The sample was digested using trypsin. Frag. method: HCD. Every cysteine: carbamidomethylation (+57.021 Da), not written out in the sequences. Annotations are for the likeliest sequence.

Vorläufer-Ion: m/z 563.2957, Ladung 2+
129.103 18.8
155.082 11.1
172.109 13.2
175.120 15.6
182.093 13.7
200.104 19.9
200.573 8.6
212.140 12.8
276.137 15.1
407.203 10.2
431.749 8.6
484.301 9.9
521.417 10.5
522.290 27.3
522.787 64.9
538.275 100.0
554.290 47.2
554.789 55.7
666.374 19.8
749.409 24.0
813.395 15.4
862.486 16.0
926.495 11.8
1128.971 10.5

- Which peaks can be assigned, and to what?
  175.120 [y1] | 538.275 [y4] | 666.374 [y5] | 813.395 [y6] | 407.203 [y6^2+] | 926.495 [y7] | 200.104 [b2] | 749.409 [y6-CH4SO] | 182.093 [b2-H2O] | 172.109 [a2] | 554.290 [prec-H2O^2+] | 554.789 [prec-NH3^2+] | 276.137 [internal M(+15.99)K]

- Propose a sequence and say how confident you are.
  {"QAIM(+15.99)KPHER": 0.99}

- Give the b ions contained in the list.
  b2.

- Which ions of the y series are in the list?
  y1, y4, y5, y6 and y7.